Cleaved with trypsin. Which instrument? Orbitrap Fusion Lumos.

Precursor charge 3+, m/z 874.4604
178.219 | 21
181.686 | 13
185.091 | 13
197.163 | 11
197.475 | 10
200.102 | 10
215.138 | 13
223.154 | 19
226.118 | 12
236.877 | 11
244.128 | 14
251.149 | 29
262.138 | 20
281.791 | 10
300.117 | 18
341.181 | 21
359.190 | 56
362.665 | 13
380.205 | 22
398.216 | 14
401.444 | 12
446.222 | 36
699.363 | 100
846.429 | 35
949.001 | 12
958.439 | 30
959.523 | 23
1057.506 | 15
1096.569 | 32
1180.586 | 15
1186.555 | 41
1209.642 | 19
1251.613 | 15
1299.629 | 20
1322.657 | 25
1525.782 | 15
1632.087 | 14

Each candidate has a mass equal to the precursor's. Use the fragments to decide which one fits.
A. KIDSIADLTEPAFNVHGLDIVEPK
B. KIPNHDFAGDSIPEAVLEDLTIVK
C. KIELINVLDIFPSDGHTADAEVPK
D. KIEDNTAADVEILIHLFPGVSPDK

D, KIEDNTAADVEILIHLFPGVSPDK.

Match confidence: very high, 99%
Marked peaks: 185.091 (internal-SP) | 223.154 (internal-IH-28) | 244.128 (y_2-18) | 251.149 (internal-IH) | 262.138 (y_2) | 300.117 (internal-SPD) | 341.181 (y_3-18) | 359.190 (y_3) | 398.216 (internal-HLF) | 446.222 (y_4) | 699.363 (y_7) | 846.429 (y_8) | 958.439 (b_9) | 959.523 (y_9) | 1057.506 (b_10) | 1096.569 (y_10) | 1186.555 (b_11) | 1209.642 (y_11) | 1299.629 (b_12) | 1525.782 (b_14)